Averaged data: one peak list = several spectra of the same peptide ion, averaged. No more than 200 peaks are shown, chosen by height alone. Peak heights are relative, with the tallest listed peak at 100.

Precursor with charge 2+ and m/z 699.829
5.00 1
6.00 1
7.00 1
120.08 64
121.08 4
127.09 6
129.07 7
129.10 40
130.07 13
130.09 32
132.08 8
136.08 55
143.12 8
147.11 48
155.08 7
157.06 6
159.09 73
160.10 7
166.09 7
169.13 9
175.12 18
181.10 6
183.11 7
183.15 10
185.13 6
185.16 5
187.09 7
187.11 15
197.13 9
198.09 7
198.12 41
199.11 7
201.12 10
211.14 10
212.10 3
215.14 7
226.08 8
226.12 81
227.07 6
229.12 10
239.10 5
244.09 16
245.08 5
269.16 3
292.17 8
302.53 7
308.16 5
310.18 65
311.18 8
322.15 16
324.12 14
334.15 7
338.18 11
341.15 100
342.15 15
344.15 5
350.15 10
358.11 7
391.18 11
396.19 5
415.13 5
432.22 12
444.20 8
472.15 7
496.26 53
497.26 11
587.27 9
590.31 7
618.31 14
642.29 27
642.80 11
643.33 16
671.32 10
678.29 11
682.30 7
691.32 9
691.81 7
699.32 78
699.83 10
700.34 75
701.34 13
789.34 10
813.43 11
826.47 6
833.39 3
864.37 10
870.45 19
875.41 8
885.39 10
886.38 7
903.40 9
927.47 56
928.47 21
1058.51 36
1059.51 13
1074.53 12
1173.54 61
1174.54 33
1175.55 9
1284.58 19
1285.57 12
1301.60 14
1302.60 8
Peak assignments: immonium F (120.08); immonium F isotope (121.08); y1-H2O (129.10); y1-NH3 (130.09); immonium Y (136.08); y1 (147.11); immonium W (159.09); immonium W isotope (160.10); a2 (198.12); b2 (226.12); QD internal (244.09); y2-H2O (292.17); y2 (310.18); y2 isotope (311.18); WY-CO internal (322.15); b3-NH3 (324.12); FW internal (334.15); b3 (341.15); b3 isotope (342.15); WY internal (350.15); GFW internal (391.18); y3 (496.26); y3 isotope (497.26); y10 2+ (587.27); precursor-NH3 2+ (691.32); precursor-NH3 2+ isotope (691.81); precursor 2+ (699.83); y6 (813.43); y7 (870.45); a9 (875.41); b9-H2O (885.39); b9-NH3 (886.38); b9 (903.40); y8 (927.47); y8 isotope (928.47); y9 (1058.51); y9 isotope (1059.51); y10 (1173.54); y10 isotope (1174.54); y10 2nd isotope (1175.55); y11-NH3 (1284.58); y11-NH3 isotope (1285.57); y11 (1301.60); y11 isotope (1302.60)
Putative peptide: PQDMGGLGFWYK (confidence 99%)
Modified residues: none
Formula: C66H91N15O17S
Monoisotopic mass: 1397.6438 Da
Order not fixed by the main ion series: L7-F9

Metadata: Organism: Escherichia coli. Fragmentation: HCD.